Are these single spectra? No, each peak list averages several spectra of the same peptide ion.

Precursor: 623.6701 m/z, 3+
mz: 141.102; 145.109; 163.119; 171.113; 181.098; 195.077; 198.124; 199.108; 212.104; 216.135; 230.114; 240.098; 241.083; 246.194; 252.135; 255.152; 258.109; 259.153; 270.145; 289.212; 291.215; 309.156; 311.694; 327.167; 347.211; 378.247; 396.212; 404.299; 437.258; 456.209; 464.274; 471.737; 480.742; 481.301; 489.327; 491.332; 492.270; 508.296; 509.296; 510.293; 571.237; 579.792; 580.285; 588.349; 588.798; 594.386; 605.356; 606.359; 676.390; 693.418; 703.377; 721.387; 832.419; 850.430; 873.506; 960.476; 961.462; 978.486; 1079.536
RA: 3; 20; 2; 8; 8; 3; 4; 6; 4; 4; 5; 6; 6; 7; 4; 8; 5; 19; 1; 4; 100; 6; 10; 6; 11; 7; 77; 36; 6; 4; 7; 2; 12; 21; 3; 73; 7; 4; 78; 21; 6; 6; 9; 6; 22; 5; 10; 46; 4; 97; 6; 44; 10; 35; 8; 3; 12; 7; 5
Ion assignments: y1 at 291.22, y2 at 404.30, y3 at 491.33, y4 at 606.36, y5 at 721.39, y6 at 850.43, y7 at 978.49, y8 at 1079.54, y9 2+ at 588.80, b1 at 259.15, b2 at 396.21, b3 at 509.30, b3 2+ at 255.15, b4 2+ at 311.69, b5 at 693.42, b5 2+ at 347.21, b8 2+ at 510.29, y4-H2O at 588.35, y5-H2O at 703.38, y6-H2O at 832.42, y7-H2O at 960.48, y7-NH3 at 961.46, y7-H2O 2+ at 480.74, y9-H2O 2+ at 579.79, y9-NH3 2+ at 580.29, b3-NH3 at 492.27, b4-NH3 at 605.36, b5-NH3 at 676.39, b7-H2O at 873.51, b7-H2O 2+ at 437.26, a3 at 481.30, PT-CO internal at 171.11, PT-H2O internal at 181.10, PT internal at 199.11, TQ-H2O internal at 212.10, TQ internal at 230.11, QE-H2O internal at 240.10, APT-H2O internal at 252.14, QE internal at 258.11, APT internal at 270.15, PTQ-H2O internal at 309.16, PTQ internal at 327.17, PTQE internal at 456.21, PTQED internal at 571.24, tag ion at 145.11
Leading candidate: [iTRAQ4plex]-NHILAPTQEDDSIK[iTRAQ4plex]
Assignment confidence: 0.99
Modifications: an iTRAQ 4-plex tag on the N-terminus and an iTRAQ 4-plex tag on K14
Bonds covered: 13 of 13
Residues the ladder does not order: none

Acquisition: Origin (species): Plasmodium falciparum. The fragmentation method was HCD.